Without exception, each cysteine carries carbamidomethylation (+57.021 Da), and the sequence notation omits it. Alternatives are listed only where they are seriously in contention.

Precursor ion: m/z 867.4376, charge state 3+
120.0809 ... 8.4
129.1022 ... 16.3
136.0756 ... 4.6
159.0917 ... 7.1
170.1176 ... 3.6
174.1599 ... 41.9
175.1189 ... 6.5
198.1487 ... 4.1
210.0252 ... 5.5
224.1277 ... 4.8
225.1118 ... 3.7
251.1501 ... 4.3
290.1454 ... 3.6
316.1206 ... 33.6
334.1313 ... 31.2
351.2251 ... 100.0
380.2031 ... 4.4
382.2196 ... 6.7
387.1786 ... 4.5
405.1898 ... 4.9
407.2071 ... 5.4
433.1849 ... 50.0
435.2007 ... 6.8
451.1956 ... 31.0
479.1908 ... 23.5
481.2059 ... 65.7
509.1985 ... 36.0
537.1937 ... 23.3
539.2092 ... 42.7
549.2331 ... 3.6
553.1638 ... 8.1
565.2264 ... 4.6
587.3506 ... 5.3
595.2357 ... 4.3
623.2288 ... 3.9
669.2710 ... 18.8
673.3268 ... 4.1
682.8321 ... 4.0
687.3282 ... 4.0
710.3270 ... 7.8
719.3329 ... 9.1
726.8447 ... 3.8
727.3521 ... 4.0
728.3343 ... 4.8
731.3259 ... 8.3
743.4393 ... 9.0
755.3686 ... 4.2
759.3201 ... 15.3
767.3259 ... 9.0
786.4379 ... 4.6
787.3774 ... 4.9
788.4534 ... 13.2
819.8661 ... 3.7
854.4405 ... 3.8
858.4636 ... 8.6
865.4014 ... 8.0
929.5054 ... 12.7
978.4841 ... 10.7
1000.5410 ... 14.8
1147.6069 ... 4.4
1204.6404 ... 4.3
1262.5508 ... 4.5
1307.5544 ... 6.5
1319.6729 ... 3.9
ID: IHDVGDDILMTANGFAADGVALIDR isolated at M+1
Est. probability: 85%
Next best: another sequence or form, probability 15%
Modifications: none | Chemical formula: C112H179N31O38S | Monoisotopic mass: 2598.2748 Da | Protein match: Proteasome subunit beta (PRE7, A0A1D8PLK1) | Residues whose order the peaks leave open: I1-H2, D3-I8, M10-N13, G19-V20, A21-I23
Peak assignments: 1000.5410 (y(10)); 929.5054 (y(9)); 978.4841 (b(9)); 743.4393 (y(7)); 858.4636 (y(8)); 120.0809 (Imm-F); 865.4014 (b(8)); 175.1189 (y(1)); 587.3506 (y(5)); 1147.6069 (y(11)); 251.1501 (b(2)); 1204.6404 (y(12)); 727.3521 (b(14)^2 13C); 726.8447 (b(14)^2); 290.1454 (y(2))

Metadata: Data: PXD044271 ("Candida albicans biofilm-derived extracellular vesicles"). Sample source (organism): Candida albicans. Sample details: strain: SC5314; material: biofilm-derived extracellular vesicles; medium: RPMI 1640 with HEPES; time: 48 h biofilm growth. Protease used: trypsin. For these measurements the instrument was Q Exactive HF.